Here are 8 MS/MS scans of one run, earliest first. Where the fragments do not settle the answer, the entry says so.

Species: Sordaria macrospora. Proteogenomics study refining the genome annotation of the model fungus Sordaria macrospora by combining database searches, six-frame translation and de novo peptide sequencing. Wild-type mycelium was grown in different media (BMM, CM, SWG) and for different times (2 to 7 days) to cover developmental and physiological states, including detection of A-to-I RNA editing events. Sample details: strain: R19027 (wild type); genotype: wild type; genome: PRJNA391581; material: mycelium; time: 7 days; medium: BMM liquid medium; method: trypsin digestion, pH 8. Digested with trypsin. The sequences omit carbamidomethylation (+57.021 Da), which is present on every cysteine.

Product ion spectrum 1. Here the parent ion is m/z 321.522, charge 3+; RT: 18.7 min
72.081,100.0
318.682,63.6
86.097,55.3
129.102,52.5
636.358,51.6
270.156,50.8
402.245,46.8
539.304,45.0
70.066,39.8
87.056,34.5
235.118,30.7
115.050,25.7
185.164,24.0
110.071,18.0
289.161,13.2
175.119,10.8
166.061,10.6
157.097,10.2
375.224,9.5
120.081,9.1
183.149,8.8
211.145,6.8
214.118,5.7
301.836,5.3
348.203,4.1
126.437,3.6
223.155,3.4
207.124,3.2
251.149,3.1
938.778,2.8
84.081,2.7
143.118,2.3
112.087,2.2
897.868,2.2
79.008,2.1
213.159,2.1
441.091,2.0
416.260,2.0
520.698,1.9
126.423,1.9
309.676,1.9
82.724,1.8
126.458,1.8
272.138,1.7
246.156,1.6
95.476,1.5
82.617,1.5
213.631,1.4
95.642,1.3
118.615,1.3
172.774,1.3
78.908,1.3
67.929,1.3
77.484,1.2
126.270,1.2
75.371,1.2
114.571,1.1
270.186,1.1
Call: NLVRAYAR
Posterior probability: 0.30
Not ruled out: NVLRAYAR [0.05]; other [0.65]
The peaks leave doubt about the order of one residue pair.
What each peak is, assuming the first:
72.081,100.0 (immonium V)
318.682,63.6 (y5 2+)
86.097,55.3 (immonium L/I)
129.102,52.5 (unassigned)
636.358,51.6 (y5)
270.156,50.8 (unassigned)
402.245,46.8 (unassigned)
539.304,45.0 (unassigned)
70.066,39.8 (unassigned)
87.056,34.5 (a1)
235.118,30.7 (unassigned)
115.050,25.7 (unassigned)
185.164,24.0 (unassigned)
110.071,18.0 (unassigned)
289.161,13.2 (unassigned)
175.119,10.8 (y1)
166.061,10.6 (unassigned)
157.097,10.2 (unassigned)
375.224,9.5 (unassigned)
120.081,9.1 (unassigned)
183.149,8.8 (unassigned)
211.145,6.8 (unassigned)
214.118,5.7 (unassigned)
301.836,5.3 (unassigned)
348.203,4.1 (unassigned)
126.437,3.6 (unassigned)
223.155,3.4 (unassigned)
207.124,3.2 (unassigned)
251.149,3.1 (unassigned)
938.778,2.8 (unassigned)
84.081,2.7 (unassigned)
143.118,2.3 (unassigned)
112.087,2.2 (immonium R-NH3)
897.868,2.2 (unassigned)
79.008,2.1 (unassigned)
213.159,2.1 (unassigned)
441.091,2.0 (unassigned)
416.260,2.0 (unassigned)
520.698,1.9 (unassigned)
126.423,1.9 (unassigned)
309.676,1.9 (unassigned)
82.724,1.8 (unassigned)
126.458,1.8 (unassigned)
272.138,1.7 (unassigned)
246.156,1.6 (y2)
95.476,1.5 (unassigned)
82.617,1.5 (unassigned)
213.631,1.4 (unassigned)
95.642,1.3 (unassigned)
118.615,1.3 (unassigned)
172.774,1.3 (unassigned)
78.908,1.3 (unassigned)
67.929,1.3 (unassigned)
77.484,1.2 (unassigned)
126.270,1.2 (unassigned)
75.371,1.2 (unassigned)
114.571,1.1 (unassigned)
270.186,1.1 (unassigned)

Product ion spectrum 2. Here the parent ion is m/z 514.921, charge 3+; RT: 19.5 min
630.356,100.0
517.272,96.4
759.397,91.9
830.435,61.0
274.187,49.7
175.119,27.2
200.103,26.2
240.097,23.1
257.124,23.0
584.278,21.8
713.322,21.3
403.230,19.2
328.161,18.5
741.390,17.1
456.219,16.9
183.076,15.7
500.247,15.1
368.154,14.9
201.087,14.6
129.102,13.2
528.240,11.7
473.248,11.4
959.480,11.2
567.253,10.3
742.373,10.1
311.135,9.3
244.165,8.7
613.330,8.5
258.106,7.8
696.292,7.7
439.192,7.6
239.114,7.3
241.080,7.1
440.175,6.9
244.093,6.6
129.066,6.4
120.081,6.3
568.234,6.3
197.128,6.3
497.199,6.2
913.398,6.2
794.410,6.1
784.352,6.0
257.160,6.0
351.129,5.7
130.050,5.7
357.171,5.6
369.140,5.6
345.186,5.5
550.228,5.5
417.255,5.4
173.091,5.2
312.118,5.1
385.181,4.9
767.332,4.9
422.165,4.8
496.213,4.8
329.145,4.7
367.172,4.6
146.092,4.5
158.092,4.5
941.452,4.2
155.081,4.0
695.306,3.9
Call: AQQQQEAELNEVR
Posterior probability: 0.99
PTMs: none
Molecular formula: C62H103N21O25
Share of listed intensity explained: 80%
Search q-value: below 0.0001
Protein's organism: Sordaria macrospora
What each peak is:
630.356,100.0 (y5)
517.272,96.4 (y4)
759.397,91.9 (y6)
830.435,61.0 (y7)
274.187,49.7 (y2)
175.119,27.2 (y1)
200.103,26.2 (b2)
240.097,23.1 (internal QE-H2O)
257.124,23.0 (internal QQ)
584.278,21.8 (b5)
713.322,21.3 (b6)
403.230,19.2 (y3)
328.161,18.5 (b3)
741.390,17.1 (y6-H2O)
456.219,16.9 (b4)
183.076,15.7 (b2-NH3)
500.247,15.1 (y4-NH3)
368.154,14.9 (unassigned)
201.087,14.6 (internal EA)
129.102,13.2 (unassigned)
528.240,11.7 (unassigned)
473.248,11.4 (unassigned)
959.480,11.2 (y8)
567.253,10.3 (b5-NH3)
742.373,10.1 (y6-NH3)
311.135,9.3 (b3-NH3)
244.165,8.7 (unassigned)
613.330,8.5 (y5-NH3)
258.106,7.8 (internal QE)
696.292,7.7 (b6-NH3)
439.192,7.6 (b4-NH3)
239.114,7.3 (unassigned)
241.080,7.1 (unassigned)
440.175,6.9 (unassigned)
244.093,6.6 (internal NE)
129.066,6.4 (unassigned)
120.081,6.3 (unassigned)
568.234,6.3 (unassigned)
197.128,6.3 (unassigned)
497.199,6.2 (unassigned)
913.398,6.2 (b8)
794.410,6.1 (unassigned)
784.352,6.0 (b7)
257.160,6.0 (y2-NH3)
351.129,5.7 (unassigned)
130.050,5.7 (unassigned)
357.171,5.6 (unassigned)
369.140,5.6 (unassigned)
345.186,5.5 (unassigned)
550.228,5.5 (unassigned)
417.255,5.4 (unassigned)
173.091,5.2 (internal EA-CO)
312.118,5.1 (unassigned)
385.181,4.9 (internal QQQ)
767.332,4.9 (b7-NH3)
422.165,4.8 (unassigned)
496.213,4.8 (unassigned)
329.145,4.7 (internal QEA)
367.172,4.6 (unassigned)
146.092,4.5 (unassigned)
158.092,4.5 (y1-NH3)
941.452,4.2 (unassigned)
155.081,4.0 (unassigned)
695.306,3.9 (b6-H2O)

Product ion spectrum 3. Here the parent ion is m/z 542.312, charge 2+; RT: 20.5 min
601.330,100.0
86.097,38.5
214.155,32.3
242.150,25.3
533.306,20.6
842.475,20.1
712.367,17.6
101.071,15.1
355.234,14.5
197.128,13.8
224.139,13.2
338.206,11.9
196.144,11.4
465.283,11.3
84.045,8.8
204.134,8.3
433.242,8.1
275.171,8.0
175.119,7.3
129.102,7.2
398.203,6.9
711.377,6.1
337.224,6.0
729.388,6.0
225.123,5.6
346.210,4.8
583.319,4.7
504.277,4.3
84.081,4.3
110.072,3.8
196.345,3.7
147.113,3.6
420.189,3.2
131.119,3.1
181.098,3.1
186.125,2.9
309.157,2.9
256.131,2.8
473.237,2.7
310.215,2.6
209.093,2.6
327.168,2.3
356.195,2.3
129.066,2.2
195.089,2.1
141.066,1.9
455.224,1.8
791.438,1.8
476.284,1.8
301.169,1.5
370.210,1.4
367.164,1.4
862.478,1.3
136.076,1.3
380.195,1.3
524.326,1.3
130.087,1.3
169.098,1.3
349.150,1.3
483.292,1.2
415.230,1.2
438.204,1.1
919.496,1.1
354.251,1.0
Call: QLLQPASAAGK
Posterior probability: 0.99
PTMs: none
Molecular formula: C47H82N14O15
Share of listed intensity explained: 85%
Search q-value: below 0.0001
Protein's organism: Sordaria macrospora
What each peak is:
601.330,100.0 (y7)
86.097,38.5 (immonium L/I)
214.155,32.3 (a2)
242.150,25.3 (b2)
533.306,20.6 (precursor-H2O 2+)
842.475,20.1 (y9)
712.367,17.6 (y8-NH3)
101.071,15.1 (a1)
355.234,14.5 (b3)
197.128,13.8 (unassigned)
224.139,13.2 (b2-H2O)
338.206,11.9 (b3-NH3)
196.144,11.4 (unassigned)
465.283,11.3 (b4-H2O)
84.045,8.8 (immonium Q-NH3)
204.134,8.3 (y2)
433.242,8.1 (y5)
275.171,8.0 (y3)
175.119,7.3 (unassigned)
129.102,7.2 (y1-H2O)
398.203,6.9 (internal PASAA)
711.377,6.1 (y8-H2O)
337.224,6.0 (b3-H2O)
729.388,6.0 (y8)
225.123,5.6 (b2-NH3)
346.210,4.8 (y4)
583.319,4.7 (y7-H2O)
504.277,4.3 (y6)
84.081,4.3 (immonium K-NH3)
110.072,3.8 (unassigned)
196.345,3.7 (unassigned)
147.113,3.6 (y1)
420.189,3.2 (unassigned)
131.119,3.1 (unassigned)
181.098,3.1 (unassigned)
186.125,2.9 (y2-H2O)
309.157,2.9 (unassigned)
256.131,2.8 (internal PAS)
473.237,2.7 (unassigned)
310.215,2.6 (unassigned)
209.093,2.6 (unassigned)
327.168,2.3 (internal PASA)
356.195,2.3 (y8-H2O 2+)
129.066,2.2 (internal AG)
195.089,2.1 (unassigned)
141.066,1.9 (unassigned)
455.224,1.8 (internal PASAAG)
791.438,1.8 (b8-H2O)
476.284,1.8 (unassigned)
301.169,1.5 (y7 2+)
370.210,1.4 (unassigned)
367.164,1.4 (unassigned)
862.478,1.3 (b9-H2O)
136.076,1.3 (unassigned)
380.195,1.3 (unassigned)
524.326,1.3 (unassigned)
130.087,1.3 (y1-NH3)
169.098,1.3 (internal PA)
349.150,1.3 (unassigned)
483.292,1.2 (b4)
415.230,1.2 (y5-H2O)
438.204,1.1 (unassigned)
919.496,1.1 (b10-H2O)
354.251,1.0 (unassigned)

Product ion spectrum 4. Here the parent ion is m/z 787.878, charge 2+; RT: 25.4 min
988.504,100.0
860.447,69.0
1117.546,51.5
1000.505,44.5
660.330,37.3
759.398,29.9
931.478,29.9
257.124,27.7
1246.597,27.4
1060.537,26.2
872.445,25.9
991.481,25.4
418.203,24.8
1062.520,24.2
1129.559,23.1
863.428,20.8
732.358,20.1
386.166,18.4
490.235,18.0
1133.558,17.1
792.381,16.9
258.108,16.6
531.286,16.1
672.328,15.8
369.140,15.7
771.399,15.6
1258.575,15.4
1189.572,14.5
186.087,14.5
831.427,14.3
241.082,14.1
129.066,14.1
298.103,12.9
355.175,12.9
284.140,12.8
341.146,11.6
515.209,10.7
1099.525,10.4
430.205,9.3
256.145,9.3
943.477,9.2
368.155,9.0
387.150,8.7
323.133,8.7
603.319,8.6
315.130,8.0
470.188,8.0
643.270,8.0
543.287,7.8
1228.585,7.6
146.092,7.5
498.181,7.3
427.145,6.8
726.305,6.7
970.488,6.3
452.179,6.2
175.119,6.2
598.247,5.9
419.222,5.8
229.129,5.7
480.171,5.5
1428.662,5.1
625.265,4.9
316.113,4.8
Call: ASPWAAGAAGTGSAGASGK
Posterior probability: 0.90
PTMs: none
Molecular formula: C66H103N21O24
Share of listed intensity explained: 14%
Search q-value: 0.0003
Protein's organism: Sordaria macrospora
What each peak is:
988.504,100.0 (unassigned)
860.447,69.0 (unassigned)
1117.546,51.5 (unassigned)
1000.505,44.5 (unassigned)
660.330,37.3 (y16 2+)
759.398,29.9 (unassigned)
931.478,29.9 (unassigned)
257.124,27.7 (unassigned)
1246.597,27.4 (unassigned)
1060.537,26.2 (unassigned)
872.445,25.9 (unassigned)
991.481,25.4 (y13)
418.203,24.8 (unassigned)
1062.520,24.2 (y14)
1129.559,23.1 (unassigned)
863.428,20.8 (y11)
732.358,20.1 (unassigned)
386.166,18.4 (unassigned)
490.235,18.0 (unassigned)
1133.558,17.1 (y15)
792.381,16.9 (y10)
258.108,16.6 (unassigned)
531.286,16.1 (unassigned)
672.328,15.8 (unassigned)
369.140,15.7 (unassigned)
771.399,15.6 (unassigned)
1258.575,15.4 (unassigned)
1189.572,14.5 (unassigned)
186.087,14.5 (unassigned)
831.427,14.3 (unassigned)
241.082,14.1 (unassigned)
129.066,14.1 (unassigned)
298.103,12.9 (unassigned)
355.175,12.9 (unassigned)
284.140,12.8 (unassigned)
341.146,11.6 (unassigned)
515.209,10.7 (unassigned)
1099.525,10.4 (unassigned)
430.205,9.3 (unassigned)
256.145,9.3 (unassigned)
943.477,9.2 (unassigned)
368.155,9.0 (unassigned)
387.150,8.7 (unassigned)
323.133,8.7 (unassigned)
603.319,8.6 (unassigned)
315.130,8.0 (unassigned)
470.188,8.0 (unassigned)
643.270,8.0 (unassigned)
543.287,7.8 (unassigned)
1228.585,7.6 (unassigned)
146.092,7.5 (unassigned)
498.181,7.3 (unassigned)
427.145,6.8 (unassigned)
726.305,6.7 (unassigned)
970.488,6.3 (unassigned)
452.179,6.2 (unassigned)
175.119,6.2 (unassigned)
598.247,5.9 (unassigned)
419.222,5.8 (y5)
229.129,5.7 (unassigned)
480.171,5.5 (unassigned)
1428.662,5.1 (b18)
625.265,4.9 (unassigned)
316.113,4.8 (unassigned)

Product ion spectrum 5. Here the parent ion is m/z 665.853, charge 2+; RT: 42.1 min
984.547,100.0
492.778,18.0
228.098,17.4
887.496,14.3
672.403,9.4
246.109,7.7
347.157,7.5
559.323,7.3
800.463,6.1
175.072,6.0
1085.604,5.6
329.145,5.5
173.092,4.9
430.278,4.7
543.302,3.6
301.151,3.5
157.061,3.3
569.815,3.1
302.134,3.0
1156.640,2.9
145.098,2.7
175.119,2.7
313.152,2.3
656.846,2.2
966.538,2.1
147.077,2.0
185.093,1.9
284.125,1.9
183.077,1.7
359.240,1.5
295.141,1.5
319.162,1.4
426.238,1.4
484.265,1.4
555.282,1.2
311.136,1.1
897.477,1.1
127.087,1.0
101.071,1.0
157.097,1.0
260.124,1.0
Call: SSATPSQLEALAR
Posterior probability: 0.99
PTMs: none
Molecular formula: C55H95N17O21
Share of listed intensity explained: 95%
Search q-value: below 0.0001
Protein's organism: Sordaria macrospora
What each peak is:
984.547,100.0 (y9)
492.778,18.0 (y9 2+)
228.098,17.4 (b3-H2O)
887.496,14.3 (y8)
672.403,9.4 (y6)
246.109,7.7 (b3)
347.157,7.5 (b4)
559.323,7.3 (y5)
800.463,6.1 (y7)
175.072,6.0 (b2)
1085.604,5.6 (y10)
329.145,5.5 (b4-H2O)
173.092,4.9 (internal AT)
430.278,4.7 (y4)
543.302,3.6 (y10 2+)
301.151,3.5 (unassigned)
157.061,3.3 (b2-H2O)
569.815,3.1 (y11-H2O 2+)
302.134,3.0 (unassigned)
1156.640,2.9 (y11)
145.098,2.7 (internal AT-CO)
175.119,2.7 (y1)
313.152,2.3 (internal PSQ)
656.846,2.2 (precursor-H2O 2+)
966.538,2.1 (y9-H2O)
147.077,2.0 (a2)
185.093,1.9 (internal PS)
284.125,1.9 (unassigned)
183.077,1.7 (unassigned)
359.240,1.5 (y3)
295.141,1.5 (internal PSQ-H2O)
319.162,1.4 (a4)
426.238,1.4 (internal PSQL)
484.265,1.4 (y9-NH3 2+)
555.282,1.2 (internal PSQLE)
311.136,1.1 (unassigned)
897.477,1.1 (unassigned)
127.087,1.0 (unassigned)
101.071,1.0 (immonium Q)
157.097,1.0 (internal PS-CO)
260.124,1.0 (internal SAT)

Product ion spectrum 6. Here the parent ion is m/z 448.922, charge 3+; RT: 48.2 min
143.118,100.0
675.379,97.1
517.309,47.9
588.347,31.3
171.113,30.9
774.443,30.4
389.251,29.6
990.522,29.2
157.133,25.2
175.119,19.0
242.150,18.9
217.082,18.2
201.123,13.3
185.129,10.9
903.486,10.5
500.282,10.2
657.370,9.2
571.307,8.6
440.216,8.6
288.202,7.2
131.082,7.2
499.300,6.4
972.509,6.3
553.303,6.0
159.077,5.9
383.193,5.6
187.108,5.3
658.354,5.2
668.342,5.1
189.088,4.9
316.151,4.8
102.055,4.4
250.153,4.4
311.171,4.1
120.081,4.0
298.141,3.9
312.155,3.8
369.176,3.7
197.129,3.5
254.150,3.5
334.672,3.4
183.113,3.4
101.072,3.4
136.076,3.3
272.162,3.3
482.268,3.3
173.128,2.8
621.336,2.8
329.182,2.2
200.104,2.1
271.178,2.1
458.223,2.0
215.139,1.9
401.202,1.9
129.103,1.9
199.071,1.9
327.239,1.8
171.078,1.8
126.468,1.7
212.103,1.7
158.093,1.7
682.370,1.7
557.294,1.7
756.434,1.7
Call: GIALSEVSAQTIR
Posterior probability: 0.99
PTMs: none
Molecular formula: C57H101N17O20
Share of listed intensity explained: 91%
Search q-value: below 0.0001
Protein's organism: Sordaria macrospora
What each peak is:
143.118,100.0 (a2)
675.379,97.1 (y6)
517.309,47.9 (y4)
588.347,31.3 (y5)
171.113,30.9 (b2)
774.443,30.4 (y7)
389.251,29.6 (y3)
990.522,29.2 (y9)
157.133,25.2 (internal IA-CO)
175.119,19.0 (y1)
242.150,18.9 (b3)
217.082,18.2 (internal SE)
201.123,13.3 (internal LS)
185.129,10.9 (internal IA)
903.486,10.5 (y8)
500.282,10.2 (y4-NH3)
657.370,9.2 (y6-H2O)
571.307,8.6 (b6)
440.216,8.6 (unassigned)
288.202,7.2 (y2)
131.082,7.2 (internal SA-CO)
499.300,6.4 (y4-H2O)
972.509,6.3 (y9-H2O)
553.303,6.0 (b6-H2O)
159.077,5.9 (internal SA)
383.193,5.6 (unassigned)
187.108,5.3 (internal VS)
658.354,5.2 (y6-NH3)
668.342,5.1 (unassigned)
189.088,4.9 (internal SE-CO)
316.151,4.8 (internal SEV)
102.055,4.4 (immonium E)
250.153,4.4 (y4-H2O 2+)
311.171,4.1 (unassigned)
120.081,4.0 (unassigned)
298.141,3.9 (internal SEV-H2O)
312.155,3.8 (unassigned)
369.176,3.7 (unassigned)
197.129,3.5 (internal TI-H2O)
254.150,3.5 (internal ALS-H2O)
334.672,3.4 (unassigned)
183.113,3.4 (internal LS-H2O)
101.072,3.4 (immonium Q)
136.076,3.3 (unassigned)
272.162,3.3 (internal ALS)
482.268,3.3 (unassigned)
173.128,2.8 (internal LS-CO)
621.336,2.8 (unassigned)
329.182,2.2 (unassigned)
200.104,2.1 (internal AQ)
271.178,2.1 (y2-NH3)
458.223,2.0 (unassigned)
215.139,1.9 (internal TI)
401.202,1.9 (internal ALSE)
129.103,1.9 (unassigned)
199.071,1.9 (internal SE-H2O)
327.239,1.8 (unassigned)
171.078,1.8 (unassigned)
126.468,1.7 (unassigned)
212.103,1.7 (unassigned)
158.093,1.7 (y1-NH3)
682.370,1.7 (unassigned)
557.294,1.7 (unassigned)
756.434,1.7 (y7-H2O)

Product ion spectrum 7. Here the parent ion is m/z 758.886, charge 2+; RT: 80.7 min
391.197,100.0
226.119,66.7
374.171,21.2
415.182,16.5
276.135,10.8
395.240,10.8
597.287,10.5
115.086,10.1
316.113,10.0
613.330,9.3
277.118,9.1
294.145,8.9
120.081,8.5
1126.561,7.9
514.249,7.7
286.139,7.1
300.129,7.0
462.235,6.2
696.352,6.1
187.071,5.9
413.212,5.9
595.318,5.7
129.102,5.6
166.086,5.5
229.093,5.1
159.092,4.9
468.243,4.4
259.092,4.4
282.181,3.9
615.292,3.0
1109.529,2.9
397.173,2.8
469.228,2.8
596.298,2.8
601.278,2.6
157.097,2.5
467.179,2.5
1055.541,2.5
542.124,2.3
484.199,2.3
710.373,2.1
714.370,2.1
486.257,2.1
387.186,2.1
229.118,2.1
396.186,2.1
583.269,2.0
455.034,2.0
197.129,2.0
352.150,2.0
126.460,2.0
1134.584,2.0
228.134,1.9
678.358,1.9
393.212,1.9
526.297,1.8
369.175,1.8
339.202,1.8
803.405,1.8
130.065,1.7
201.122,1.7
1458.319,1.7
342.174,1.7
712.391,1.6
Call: VGEEVSILNNAPQF
Posterior probability: 0.99
PTMs: none
Molecular formula: C67H105N17O23
Share of listed intensity explained: 77%
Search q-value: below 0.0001
Protein's organism: Sordaria macrospora
What each peak is:
391.197,100.0 (y3)
226.119,66.7 (internal PQ)
374.171,21.2 (y3-NH3)
415.182,16.5 (b4)
276.135,10.8 (y2-H2O)
395.240,10.8 (unassigned)
597.287,10.5 (unassigned)
115.086,10.1 (unassigned)
316.113,10.0 (internal GEE)
613.330,9.3 (unassigned)
277.118,9.1 (y2-NH3)
294.145,8.9 (y2)
120.081,8.5 (immonium F)
1126.561,7.9 (b11)
514.249,7.7 (b5)
286.139,7.1 (b3)
300.129,7.0 (internal NNA)
462.235,6.2 (y4)
696.352,6.1 (b7-H2O)
187.071,5.9 (internal GE)
413.212,5.9 (internal LNNA)
595.318,5.7 (unassigned)
129.102,5.6 (a2)
166.086,5.5 (y1)
229.093,5.1 (internal NN)
159.092,4.9 (unassigned)
468.243,4.4 (unassigned)
259.092,4.4 (internal EE)
282.181,3.9 (unassigned)
615.292,3.0 (unassigned)
1109.529,2.9 (unassigned)
397.173,2.8 (b4-H2O)
469.228,2.8 (unassigned)
596.298,2.8 (unassigned)
601.278,2.6 (b6)
157.097,2.5 (b2)
467.179,2.5 (unassigned)
1055.541,2.5 (b10)
542.124,2.3 (unassigned)
484.199,2.3 (unassigned)
710.373,2.1 (unassigned)
714.370,2.1 (b7)
486.257,2.1 (a5)
387.186,2.1 (a4)
229.118,2.1 (internal EV)
396.186,2.1 (unassigned)
583.269,2.0 (b6-H2O)
455.034,2.0 (unassigned)
197.129,2.0 (unassigned)
352.150,2.0 (unassigned)
126.460,2.0 (unassigned)
1134.584,2.0 (unassigned)
228.134,1.9 (internal LN)
678.358,1.9 (unassigned)
393.212,1.9 (unassigned)
526.297,1.8 (unassigned)
369.175,1.8 (unassigned)
339.202,1.8 (unassigned)
803.405,1.8 (y7)
130.065,1.7 (unassigned)
201.122,1.7 (internal SI)
1458.319,1.7 (unassigned)
342.174,1.7 (internal LNN)
712.391,1.6 (unassigned)

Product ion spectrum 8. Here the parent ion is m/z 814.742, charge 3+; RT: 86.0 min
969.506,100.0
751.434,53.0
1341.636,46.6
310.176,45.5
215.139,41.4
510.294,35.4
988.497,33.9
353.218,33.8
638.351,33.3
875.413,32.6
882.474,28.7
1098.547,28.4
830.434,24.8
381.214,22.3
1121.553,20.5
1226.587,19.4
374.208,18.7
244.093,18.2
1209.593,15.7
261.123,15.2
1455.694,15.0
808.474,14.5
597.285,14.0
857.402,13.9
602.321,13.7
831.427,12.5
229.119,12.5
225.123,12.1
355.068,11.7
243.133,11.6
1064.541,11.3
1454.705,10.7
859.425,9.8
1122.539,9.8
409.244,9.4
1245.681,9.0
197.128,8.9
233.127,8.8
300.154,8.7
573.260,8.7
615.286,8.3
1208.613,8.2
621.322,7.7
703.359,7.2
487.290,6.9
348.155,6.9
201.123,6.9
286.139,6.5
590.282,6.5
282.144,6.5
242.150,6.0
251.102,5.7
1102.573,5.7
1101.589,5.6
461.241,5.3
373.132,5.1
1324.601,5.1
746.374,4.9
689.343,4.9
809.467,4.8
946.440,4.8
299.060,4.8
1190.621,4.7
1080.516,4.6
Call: EIGVESPYLLDQESMLQTVYK
Posterior probability: 0.99
PTMs: none
Molecular formula: C109H172N24O37S
Share of listed intensity explained: 72%
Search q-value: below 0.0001
Protein's organism: Sordaria macrospora
What each peak is:
969.506,100.0 (y8)
751.434,53.0 (y6)
1341.636,46.6 (y11)
310.176,45.5 (y2)
215.139,41.4 (a2)
510.294,35.4 (y4)
988.497,33.9 (b9)
353.218,33.8 (unassigned)
638.351,33.3 (y5)
875.413,32.6 (b8)
882.474,28.7 (y7)
1098.547,28.4 (y9)
830.434,24.8 (unassigned)
381.214,22.3 (b4-H2O)
1121.553,20.5 (unassigned)
1226.587,19.4 (unassigned)
374.208,18.7 (internal PYL)
244.093,18.2 (internal DQ)
1209.593,15.7 (unassigned)
261.123,15.2 (internal PY)
1455.694,15.0 (b13-H2O)
808.474,14.5 (unassigned)
597.285,14.0 (b6-H2O)
857.402,13.9 (b8-H2O)
602.321,13.7 (internal PYLLD)
831.427,12.5 (unassigned)
229.119,12.5 (internal VE)
225.123,12.1 (b2-H2O)
355.068,11.7 (unassigned)
243.133,11.6 (b2)
1064.541,11.3 (unassigned)
1454.705,10.7 (y12)
859.425,9.8 (unassigned)
1122.539,9.8 (unassigned)
409.244,9.4 (y3)
1245.681,9.0 (unassigned)
197.128,8.9 (unassigned)
233.127,8.8 (internal PY-CO)
300.154,8.7 (b3)
573.260,8.7 (unassigned)
615.286,8.3 (unassigned)
1208.613,8.2 (unassigned)
621.322,7.7 (y5-NH3)
703.359,7.2 (unassigned)
487.290,6.9 (internal PYLL)
348.155,6.9 (internal SPY)
201.123,6.9 (internal TV)
286.139,6.5 (internal GVE)
590.282,6.5 (unassigned)
282.144,6.5 (b3-H2O)
242.150,6.0 (internal LQ)
251.102,5.7 (unassigned)
1102.573,5.7 (unassigned)
1101.589,5.6 (b10)
461.241,5.3 (internal SPYL)
373.132,5.1 (internal DQE)
1324.601,5.1 (y11-NH3)
746.374,4.9 (unassigned)
689.343,4.9 (unassigned)
809.467,4.8 (unassigned)
946.440,4.8 (unassigned)
299.060,4.8 (unassigned)
1190.621,4.7 (unassigned)
1080.516,4.6 (unassigned)
Probable co-eluting peptide: HLSLPLFPTTTIGSFPQTSEIR (3+, m/z 814.77): b7 808.474, y7 830.434, y9 1064.541, y10 1121.553